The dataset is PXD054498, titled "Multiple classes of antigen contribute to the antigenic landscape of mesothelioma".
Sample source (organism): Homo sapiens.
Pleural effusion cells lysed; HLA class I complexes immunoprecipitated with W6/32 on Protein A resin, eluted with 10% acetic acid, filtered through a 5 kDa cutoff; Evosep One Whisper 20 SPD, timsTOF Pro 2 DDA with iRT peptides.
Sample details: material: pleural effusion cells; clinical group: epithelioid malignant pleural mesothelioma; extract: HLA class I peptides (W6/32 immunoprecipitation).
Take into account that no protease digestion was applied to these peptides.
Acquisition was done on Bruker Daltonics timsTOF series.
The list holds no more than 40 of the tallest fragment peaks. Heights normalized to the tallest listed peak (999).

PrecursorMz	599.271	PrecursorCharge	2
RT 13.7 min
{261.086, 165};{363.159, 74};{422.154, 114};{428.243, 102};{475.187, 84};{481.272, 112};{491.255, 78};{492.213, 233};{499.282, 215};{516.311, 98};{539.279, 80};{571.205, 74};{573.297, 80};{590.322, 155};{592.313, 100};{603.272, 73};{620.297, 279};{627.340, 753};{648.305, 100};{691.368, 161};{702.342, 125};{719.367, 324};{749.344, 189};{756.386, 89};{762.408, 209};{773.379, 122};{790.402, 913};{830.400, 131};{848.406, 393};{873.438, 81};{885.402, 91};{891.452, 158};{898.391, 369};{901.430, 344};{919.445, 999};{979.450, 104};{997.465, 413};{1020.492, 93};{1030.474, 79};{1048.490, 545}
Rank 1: AEVKAQYEEM
Confidence in the match: confident, 99%
Other candidates: none
PTMs: none
Formula: C51H80N12O19S
Monoisotopic mass: 1196.5383 Da
Intensity explained: 70%
Protein: Keratin, type II cytoskeletal 7 (KRT7, P08729)
Residues: 262-271
Organism: Homo sapiens
Order taken from the database: A1-E2
Fragment matches: y2-H2O at 261.086; internal-AQY at 363.159; internal-YEE at 422.154; b4 at 428.243; b5-H2O at 481.272; internal-KAQY at 491.255; internal-AQYE at 492.213; b5 at 499.282; y4 at 571.205; b6 at 627.340; a7 at 762.408; b7-NH3 at 773.379; b7 at 790.402; a8 at 891.452; y7 at 898.391; b8-H2O at 901.430; b8 at 919.445; y8-H2O at 979.450; y8 at 997.465; a9 at 1020.492; b9-H2O at 1030.474; b9 at 1048.490